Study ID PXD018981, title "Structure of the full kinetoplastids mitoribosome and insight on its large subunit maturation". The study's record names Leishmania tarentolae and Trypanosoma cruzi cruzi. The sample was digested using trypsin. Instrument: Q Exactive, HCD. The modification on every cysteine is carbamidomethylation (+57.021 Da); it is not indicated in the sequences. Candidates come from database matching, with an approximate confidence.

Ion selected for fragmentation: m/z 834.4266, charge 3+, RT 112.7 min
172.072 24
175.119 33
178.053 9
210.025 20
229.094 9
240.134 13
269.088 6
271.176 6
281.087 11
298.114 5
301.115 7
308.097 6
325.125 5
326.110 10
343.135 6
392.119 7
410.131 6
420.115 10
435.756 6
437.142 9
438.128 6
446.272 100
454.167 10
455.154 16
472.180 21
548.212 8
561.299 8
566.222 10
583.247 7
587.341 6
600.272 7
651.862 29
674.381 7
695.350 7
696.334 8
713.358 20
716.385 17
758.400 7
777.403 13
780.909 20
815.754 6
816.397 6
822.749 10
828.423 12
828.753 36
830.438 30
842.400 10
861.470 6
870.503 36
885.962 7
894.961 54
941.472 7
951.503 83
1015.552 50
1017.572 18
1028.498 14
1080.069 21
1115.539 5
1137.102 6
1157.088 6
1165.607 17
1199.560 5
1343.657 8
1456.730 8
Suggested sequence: GNGNEKLEVEEERFPVLDASLR
Probability: 0.99
Mods: none; Formula: C107H173N31O38; Calculated mass: 2500.2558 Da; Intensity explained: 82%; Bonds covered: 17 of 21; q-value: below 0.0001; Protein match: Dehydrogenase-like protein (LtaPh_2510800, A0A640KNF0); Location: 281-302; Protein's organism: Leishmania tarentolae; Neutral mass: 2500.258 Da; Order not fixed by the main ion series: G1-N2, P15-V16, A19-L21
Interpreted peaks:
172.072 24 b(2)
175.119 33 y(1)
178.053 9 ?
210.025 20 ?
229.094 9 b(3)
240.134 13 ?
269.088 6 ?
271.176 6 y(2)-NH3
281.087 11 ?
298.114 5 ?
301.115 7 int. GNE
308.097 6 ?
325.125 5 b(4)-H2O
326.110 10 b(4)-NH3
343.135 6 b(4)
392.119 7 ?
410.131 6 ?
420.115 10 ?
435.756 6 y(8)²⁺
437.142 9 ?
438.128 6 ?
446.272 100 y(4)
454.167 10 b(5)-H2O
455.154 16 b(5)-NH3
472.180 21 b(5)
548.212 8 ?
561.299 8 y(5)
566.222 10 ?
583.247 7 b(6)-NH3
587.341 6 y(10)²⁺
600.272 7 b(6)
651.862 29 y(11)²⁺
674.381 7 y(6)
695.350 7 b(7)-H2O
696.334 8 b(7)-NH3
713.358 20 b(7)
716.385 17 y(12)²⁺
758.400 7 y(19)³⁺
777.403 13 y(20)³⁺
780.909 20 y(13)²⁺
815.754 6 ?
816.397 6 ?
822.749 10 ?
828.423 12 prec-H2O³⁺
828.753 36 prec-NH3³⁺
830.438 30 y(14)²⁺
842.400 10 b(8)
861.470 6 ?
870.503 36 y(8)
885.962 7 y(15)-H2O²⁺
894.961 54 y(15)²⁺
941.472 7 b(9)
951.503 83 y(16)²⁺
1015.552 50 y(17)²⁺
1017.572 18 y(9)
1028.498 14 b(18)²⁺
1080.069 21 y(18)²⁺
1115.539 5 ?
1137.102 6 y(19)²⁺
1157.088 6 y(20)-NH3²⁺
1165.607 17 y(20)²⁺
1199.560 5 b(11)
1343.657 8 ?
1456.730 8 ?